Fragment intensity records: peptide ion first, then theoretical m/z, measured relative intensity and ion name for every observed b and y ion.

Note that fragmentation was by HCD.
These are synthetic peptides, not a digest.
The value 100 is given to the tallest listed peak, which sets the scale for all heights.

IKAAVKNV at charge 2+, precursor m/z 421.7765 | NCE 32
118.0863|7.0 [y1+] 232.1292|28.0 [y2+] 242.1863|33.0 [b2+] 313.2234|14.0 [b3+] 360.2242|94.0 [y3+]
363.2371|5.0 [b7++] 365.2345|90.0 [y7++] 384.2605|5.0 [b4+] 459.2926|27.0 [y4+] 483.3289|12.0 [b5+]
530.3297|24.0 [y5+] 601.3668|100.0 [y6+] 611.4239|7.0 [b6+] 725.4669|2.0 [b7+] 729.4617|29.0 [y7+]

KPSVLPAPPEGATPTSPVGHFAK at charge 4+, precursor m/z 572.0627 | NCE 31
147.1128|7.0 [y1+] 157.0972|2.0 [b3++] 218.1499|2.0 [y2+] 226.1550|4.0 [b2+] 311.6998|9.0 [b6++]
347.2183|3.0 [b7++] 365.2183|4.0 [y3+] 378.2136|25.0 [y7++] 395.7447|4.0 [b8++] 412.2554|4.0 [b4+]
421.7296|9.0 [y8++] 499.2562|2.0 [y15+++] 502.2773|3.0 [y4+] 520.7798|14.0 [y10++] 525.3395|32.0 [b5+]
531.6071|13.0 [y16+++] 555.2861|2.0 [y17+++] 559.2987|13.0 [y5+] 571.3036|3.0 [y11++] 622.3923|2.0 [b6+]
635.3329|4.0 [y13++] 658.3671|7.0 [y6+] 687.3652|2.0 [y21+++] 693.4294|100.0 [b7+] 699.8542|3.0 [y14++]
748.3806|30.0 [y15++] 755.4199|27.0 [y7+] 796.9070|13.0 [y16++] 842.4519|11.0 [y8+] 943.4996|5.0 [y9+]
1040.5524|22.0 [y10+] 1141.6000|4.0 [y11+] 1269.6586|3.0 [y13+]

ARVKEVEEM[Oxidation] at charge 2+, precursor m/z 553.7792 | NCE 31
166.0532|98.0 [y1+] 228.1455|11.0 [b2+] 295.0958|18.0 [y2+] 327.2139|6.0 [b3+] 342.2136|10.0 [b6++]
406.7349|19.0 [b7++] 424.1384|4.0 [y3+] 455.3089|23.0 [b4+] 471.2562|37.0 [b8++] 523.2068|6.0 [y4+]
584.3515|48.0 [b5+] 683.4199|51.0 [b6+] 812.4625|100.0 [b7+] 879.4128|6.0 [y7+] 941.5051|70.0 [b8+]

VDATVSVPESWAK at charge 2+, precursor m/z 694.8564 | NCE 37
147.1128|6.0 [y1+] 215.1026|54.0 [b2+] 218.1499|11.0 [y2+] 286.1397|19.0 [b3+] 387.1874|10.0 [b4+]
404.2292|17.0 [y3+] 491.2613|27.0 [y4+] 620.3038|5.0 [y5+] 717.3566|100.0 [y6+] 816.4250|11.0 [y7+]
903.4570|28.0 [y8+] 1002.5255|10.0 [y9+] 1103.5731|3.0 [y10+] 1174.6102|2.0 [y11+] 1289.6372|1.0 [y12+]

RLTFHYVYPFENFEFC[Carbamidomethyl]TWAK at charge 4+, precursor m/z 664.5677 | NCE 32
147.1128|8.0 [y1+] 218.1499|12.0 [y2+] 328.1874|13.0 [b5++] 333.1574|1.0 [y5++] 393.2100|4.0 [b9+++]
404.2292|16.0 [y3+] 406.6916|9.0 [y6++] 409.7190|40.0 [b6++] 459.2532|51.0 [b7++] 505.2769|20.0 [y4+]
518.3085|5.0 [b4+] 523.2612|2.0 [b12+++] 540.7849|100.0 [b8++] 572.2841|4.0 [b13+++] 589.3113|16.0 [b9++]
655.3674|16.0 [b5+] 662.8455|30.0 [b10++] 665.3076|50.0 [y5+] 727.3668|39.0 [b11++] 784.3882|42.0 [b12++]
812.3760|83.0 [y6+] 813.3736|35.0 [b18+++] 818.4308|8.0 [b6+] 857.9225|4.0 [b13++] 917.4992|30.0 [b7+]
922.4437|5.0 [b14++] 941.4186|41.0 [y7+] 1080.5625|58.0 [b8+] 1088.4869|9.0 [y8+] 1202.5299|3.0 [y9+]

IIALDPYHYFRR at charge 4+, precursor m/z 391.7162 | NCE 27
175.1190|3.0 [y1+] 227.1754|4.0 [b2+] 298.2125|1.0 [b3+] 346.8471|8.0 [y7+++] 385.1894|1.0 [y8+++]
389.7090|6.0 [y5++] 471.2407|6.0 [y6++] 519.7670|100.0 [y7++] 577.2805|22.0 [y8++] 633.8226|11.0 [y9++]
669.3411|11.0 [y10++]

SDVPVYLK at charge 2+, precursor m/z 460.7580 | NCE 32
147.1128|15.0 [y1+] 203.0663|40.0 [b2+] 260.1969|12.0 [y2+] 302.1347|4.0 [b3+] 310.1943|24.0 [y5++]
359.7285|2.0 [y6++] 423.2602|32.0 [y3+] 522.3286|10.0 [y4+] 619.3813|100.0 [y5+] 718.4498|16.0 [y6+]
833.4767|4.0 [y7+]

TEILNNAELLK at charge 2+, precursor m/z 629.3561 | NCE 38
147.1128|13.0 [y1+] 231.0975|100.0 [b2+] 260.1969|10.0 [y2+] 344.1816|11.0 [b3+] 373.2809|12.0 [y3+]
502.3235|9.0 [y4+] 573.3607|7.0 [y5+] 687.4036|9.0 [y6+] 801.4465|24.0 [y7+] 914.5306|21.0 [y8+]
1027.6146|8.0 [y9+]

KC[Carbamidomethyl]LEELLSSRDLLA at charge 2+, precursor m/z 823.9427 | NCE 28
203.1390|7.0 [y2+] 289.1329|16.0 [b2+] 402.2169|12.0 [b3+] 531.2595|7.0 [b4+] 608.8214|5.0 [b10++]
660.3021|13.0 [b5+] 666.3348|28.0 [b11++] 674.3832|15.0 [y6+] 722.8768|49.0 [b12++] 761.4152|42.0 [y7+]
773.3862|18.0 [b6+] 779.4189|100.0 [b13++] 874.4993|36.0 [y8+] 886.4703|17.0 [b7+] 987.5833|22.0 [y9+]
1116.6259|25.0 [y10+] 1245.6685|17.0 [y11+] 1358.7526|19.0 [y12+] 1518.7832|10.0 [y13+]

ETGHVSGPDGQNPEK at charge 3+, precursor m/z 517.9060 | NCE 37
147.1128|23.1 [y1+] 187.1077|1.1 [y3++] 231.0975|1.1 [b2+] 244.1292|3.3 [y4++] 276.1554|12.1 [y2+]
373.2082|100.0 [y3+] 425.1779|13.2 [b4+] 442.7090|14.3 [y8++] 471.2198|3.3 [y9++] 487.2511|36.3 [y4+]
524.2463|8.8 [b5+] 611.2784|3.3 [b6+] 615.3097|6.6 [y5+] 668.2998|13.2 [b7+] 672.3311|53.9 [y6+]
787.3581|57.1 [y7+] 880.3795|1.1 [b9+] 884.4108|7.7 [y8+] 937.4010|2.2 [b10+] 941.4323|5.5 [y9+]
1028.4644|8.8 [y10+] 1127.5327|1.1 [y11+]

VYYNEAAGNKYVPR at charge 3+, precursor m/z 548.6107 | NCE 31
175.1190|7.0 [y1+] 263.1390|28.0 [b2+] 272.1717|43.0 [y2+] 371.2401|11.0 [y3+] 417.2350|3.0 [y7++]
452.7536|6.0 [y8++] 488.2722|17.0 [y9++] 534.3035|16.0 [y4+] 552.7935|18.0 [y10++] 609.8149|46.0 [y11++]
662.3984|5.0 [y5+] 691.3466|100.0 [y12++] 772.8782|30.0 [y13++] 776.4413|4.0 [y6+] 833.4628|19.0 [y7+]
904.4999|17.0 [y8+] 975.5370|13.0 [y9+] 1104.5796|7.0 [y10+] 1110.5215|2.0 [b10+] 1218.6226|3.0 [y11+]

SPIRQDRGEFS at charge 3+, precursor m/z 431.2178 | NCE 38
106.0499|66.1 [y1+] 185.0921|10.7 [b2+] 253.1183|8.9 [y2+] 427.2356|14.3 [b7++] 455.7463|16.1 [b8++]
520.2676|100.0 [b9++] 554.2807|32.2 [y9++] 593.8018|12.5 [b10++] 595.2834|5.4 [y5+] 602.8071|32.2 [y10++]
697.3628|16.1 [b6+]

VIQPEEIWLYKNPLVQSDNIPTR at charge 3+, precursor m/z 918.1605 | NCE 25
175.1190|1.4 [y1+] 213.1598|29.0 [b2+] 341.2183|47.8 [b3+] 373.2194|18.8 [y3+] 465.7356|1.4 [y8++]
486.3035|1.4 [y4+] 600.3464|7.2 [y5+] 620.3383|7.2 [y11++] 677.3597|2.9 [y12++] 696.3563|2.9 [b6+]
715.3734|4.3 [y6+] 741.4072|7.2 [y13++] 802.4053|13.0 [y7+] 805.9325|2.9 [b13++] 809.4404|4.3 [b7+]
822.9388|10.1 [y14++] 862.4745|2.9 [b14++] 879.4809|7.2 [y15++] 930.4639|26.1 [y8+] 972.5205|17.4 [y16++]
995.5197|2.9 [b8+] 1029.0625|4.3 [y17++] 1029.5323|21.7 [y9+] 1093.5839|4.3 [y18++] 1108.6038|1.4 [b9+]
1142.6165|2.9 [y10+] 1158.1051|2.9 [y19++] 1206.6316|100.0 [y20++] 1239.6692|11.6 [y11+] 1270.6608|11.6 [y21++]
1271.6670|13.0 [b10+] 1353.7122|5.8 [y12+] 1644.8704|1.4 [y14+]

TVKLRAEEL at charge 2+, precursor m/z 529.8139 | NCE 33
132.1019|8.0 [y1+] 201.1234|13.0 [b2+] 261.1445|1.0 [y2+] 399.7452|4.0 [b7++] 429.7558|43.0 [y7++]
442.3024|2.0 [b4+] 464.2665|10.0 [b8++] 479.2900|8.0 [y8++] 617.3253|13.0 [y5+] 669.4406|2.0 [b6+]
730.4094|42.0 [y6+] 798.4832|7.0 [b7+] 858.5043|100.0 [y7+] 927.5258|8.0 [b8+] 957.5728|3.0 [y8+]